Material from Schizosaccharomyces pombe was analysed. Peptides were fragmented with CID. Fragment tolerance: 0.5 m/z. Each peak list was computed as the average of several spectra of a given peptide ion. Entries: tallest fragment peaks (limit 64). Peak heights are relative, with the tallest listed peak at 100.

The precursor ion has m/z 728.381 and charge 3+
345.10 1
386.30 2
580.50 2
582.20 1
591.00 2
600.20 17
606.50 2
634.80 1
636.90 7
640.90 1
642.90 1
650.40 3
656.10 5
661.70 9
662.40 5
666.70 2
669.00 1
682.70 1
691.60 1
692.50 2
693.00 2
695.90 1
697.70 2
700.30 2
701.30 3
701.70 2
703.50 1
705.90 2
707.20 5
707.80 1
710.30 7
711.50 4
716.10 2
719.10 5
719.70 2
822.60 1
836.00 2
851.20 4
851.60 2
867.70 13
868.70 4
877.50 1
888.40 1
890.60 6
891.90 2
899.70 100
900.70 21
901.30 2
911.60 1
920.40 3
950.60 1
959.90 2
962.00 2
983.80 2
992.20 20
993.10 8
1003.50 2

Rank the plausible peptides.
SIGQPGSM[Oxidation]HLRPISTPYPTK (prob. 0.99)

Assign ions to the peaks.
ion	m/z
y10^2	580.50
b11^2	591.00
y16^3	600.20
y18^3	661.70
y15^2	851.20
y16^2	899.70
y18^2	992.20

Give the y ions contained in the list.
y10, y15, y16 and y18.

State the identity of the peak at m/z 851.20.
It is y15^2 at m/z 851.20: the last 15 residues (GSMHLRPISTPYPTK), charge 2+.